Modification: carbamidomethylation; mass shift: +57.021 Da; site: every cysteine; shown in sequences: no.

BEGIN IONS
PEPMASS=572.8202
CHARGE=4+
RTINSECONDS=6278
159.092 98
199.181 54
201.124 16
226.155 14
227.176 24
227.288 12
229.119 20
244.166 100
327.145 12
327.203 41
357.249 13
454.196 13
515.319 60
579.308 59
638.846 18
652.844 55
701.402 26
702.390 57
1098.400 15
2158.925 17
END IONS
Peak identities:
y2 244.17
y3 357.25
y5 515.32
y6 701.40
b2 227.18
b11++ 579.31
b12++ 652.84
y2-H2O 226.16
a2 199.18
immonium W 159.09
Plausible peptides:
#1 ILVANHVSHADFVALWSALPK, probability 90%
Modified residues: none; Calculated mass: 2287.2477 Da; Error: +1.7 ppm; Explained intensity: 69%; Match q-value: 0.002; Source protein: Phospholipid/glycerol acyltransferase (Pden_2936, A1B676); Residues: 38-58; Organism: Paracoccus denitrificans; Observed mass: 2287.252 Da

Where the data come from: Material from Paracoccus denitrificans PD1222 was analysed. Recorded for this sample: strain: PD1222; material: cells; time: mid-exponential phase; extract: SDS lysate, tryptic peptides (SP3). Protease: trypsin. Measured on Q Exactive.